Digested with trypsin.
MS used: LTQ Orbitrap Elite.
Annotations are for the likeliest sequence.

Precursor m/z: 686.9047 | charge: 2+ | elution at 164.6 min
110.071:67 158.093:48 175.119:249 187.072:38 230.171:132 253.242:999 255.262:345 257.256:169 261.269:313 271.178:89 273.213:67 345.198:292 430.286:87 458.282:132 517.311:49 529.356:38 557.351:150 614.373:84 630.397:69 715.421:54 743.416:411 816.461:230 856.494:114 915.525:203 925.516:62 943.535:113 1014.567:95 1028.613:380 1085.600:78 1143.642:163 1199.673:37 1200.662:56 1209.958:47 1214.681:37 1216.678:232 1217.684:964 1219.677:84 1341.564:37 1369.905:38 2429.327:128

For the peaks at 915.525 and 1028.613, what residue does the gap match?
The gap is 113.088, which matches leucine or isoleucine (L/I), residue mass 113.084.

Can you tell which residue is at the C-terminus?
R, that is, arginine.

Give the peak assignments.
743.416 (b(5)), 1028.613 (y(10)), 345.198 (b(1)), 175.119 (y(1)), 816.461 (y(8)), 915.525 (y(9)), 557.351 (b(3)), 458.282 (b(2)), 230.171 (whole tag), 856.494 (b(6)), 943.535 (b(7)), 1014.567 (b(8)), 271.178 (y(2)-NH3), 430.286 (a(2)), 614.373 (b(4)), 1085.600 (b(9)), 630.397 (y(6)), 925.516 (b(7)-H2O), 715.421 (a(5)), 517.311 (y(5)), 158.093 (y(1)-NH3), 187.072 (int. GE), 529.356 (a(3))

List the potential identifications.
- (+229.16)-DLVGELSAAIR (99%)

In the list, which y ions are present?
y1, y5, y6, y8, y9 and y10.

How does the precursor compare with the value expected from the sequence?
The computed m/z is 686.9035; the error is therefore +1.7 ppm.